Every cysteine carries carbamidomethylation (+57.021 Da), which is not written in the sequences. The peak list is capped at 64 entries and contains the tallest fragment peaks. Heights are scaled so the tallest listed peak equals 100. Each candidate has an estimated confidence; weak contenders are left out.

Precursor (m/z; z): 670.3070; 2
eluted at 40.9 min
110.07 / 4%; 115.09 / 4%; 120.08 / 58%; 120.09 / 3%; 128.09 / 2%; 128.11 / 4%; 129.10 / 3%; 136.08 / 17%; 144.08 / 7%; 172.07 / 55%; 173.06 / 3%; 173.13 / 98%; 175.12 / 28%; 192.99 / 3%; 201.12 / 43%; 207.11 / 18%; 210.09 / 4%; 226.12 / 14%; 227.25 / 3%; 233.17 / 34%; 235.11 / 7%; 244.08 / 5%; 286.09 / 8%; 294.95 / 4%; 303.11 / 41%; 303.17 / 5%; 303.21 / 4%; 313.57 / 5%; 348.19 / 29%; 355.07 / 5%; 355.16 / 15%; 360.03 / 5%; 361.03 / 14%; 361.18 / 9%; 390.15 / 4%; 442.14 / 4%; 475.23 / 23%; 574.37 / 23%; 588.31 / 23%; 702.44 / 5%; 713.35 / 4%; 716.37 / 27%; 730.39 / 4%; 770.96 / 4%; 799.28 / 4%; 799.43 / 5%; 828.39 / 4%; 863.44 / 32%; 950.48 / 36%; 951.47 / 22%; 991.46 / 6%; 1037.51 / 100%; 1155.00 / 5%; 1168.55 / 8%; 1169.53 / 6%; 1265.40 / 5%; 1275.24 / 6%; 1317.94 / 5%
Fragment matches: 120.08 = imm(F) | 144.08 = a2 | 172.07 = b2 | 175.12 = y1 | 207.11 = int(SF-CO) | 235.11 = int(SF) | 286.09 = b3-NH3 | 303.11 = b3 | 361.18 = y3 | 390.15 = b4 | 475.23 = y4 | 588.31 = y5 | 716.37 = y6 | 863.44 = y7 | 950.48 = y8 | 1037.51 = y9 | 1168.55 = y10
Candidate: NGMSSFQLNGER
Reliability: firm, 99%
Also possible: n/a
PTMs: none
Molecular formula: C54H86N18O20S
Mass error: +0.6 ppm
Explained intensity: 52%
Protein: Mitogen-activated protein kinase kinase kinase kinase 3 (MAP4K3, Q8IVH8)
Position in protein: 493-504
Measured neutral mass: 1338.599 Da
Order taken from the database: N1-G2, G10-E11

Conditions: Derived from Homo sapiens. Dissociation method: HCD.